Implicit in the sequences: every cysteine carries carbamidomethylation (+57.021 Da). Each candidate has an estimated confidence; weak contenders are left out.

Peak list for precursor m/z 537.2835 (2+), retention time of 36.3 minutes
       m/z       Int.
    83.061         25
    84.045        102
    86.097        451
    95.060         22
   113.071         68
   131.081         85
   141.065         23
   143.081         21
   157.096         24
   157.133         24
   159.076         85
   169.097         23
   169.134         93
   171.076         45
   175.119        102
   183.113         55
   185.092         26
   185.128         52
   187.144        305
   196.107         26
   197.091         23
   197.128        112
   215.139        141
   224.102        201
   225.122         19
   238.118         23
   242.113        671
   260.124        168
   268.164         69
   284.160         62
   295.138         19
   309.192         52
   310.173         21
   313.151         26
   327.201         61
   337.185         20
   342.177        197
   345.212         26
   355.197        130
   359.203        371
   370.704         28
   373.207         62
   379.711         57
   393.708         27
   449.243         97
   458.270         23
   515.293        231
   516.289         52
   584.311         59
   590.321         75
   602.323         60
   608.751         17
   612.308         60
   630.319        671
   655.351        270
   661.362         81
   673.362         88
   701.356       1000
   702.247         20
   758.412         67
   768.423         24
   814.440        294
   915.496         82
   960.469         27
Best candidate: ASTLAS(+27.99)GVPSR
Confidence in the match: very likely, 90%
PTMs: formylation on S6 | Theoretical neutral mass: 1072.5513 Da | Precursor error: +1.1 ppm | Explained intensity: 75% | Bonds covered: 8 of 10 | Order taken from the database: A1-S2, P9-S10
Fragment annotation: 175.119 y1; 359.203 y3; 458.270 y4; 515.293 y5; 630.319 y6; 701.356 y7; 814.440 y8; 915.496 y9; 159.076 b2; 260.124 b3; 373.207 b4; 342.177 y3-NH3; 612.308 y6-H2O; 449.243 y9-H2O++; 141.065 b2-H2O; 242.113 b3-H2O; 355.197 b4-H2O; 131.081 a2; 345.212 a4; 157.096 int(GV); 157.133 int(LA-CO); 169.134 int(VP-CO); 185.092 int(PS); 185.128 int(LA); 187.144 int(TL-CO); 197.128 int(VP); 215.139 int(TL); 284.160 int(VPS); 86.097 L/I immonium

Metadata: The study's record names Homo sapiens and Mus musculus. Digestion enzyme: trypsin. Note that the data were acquired on Q Exactive with HCD fragmentation.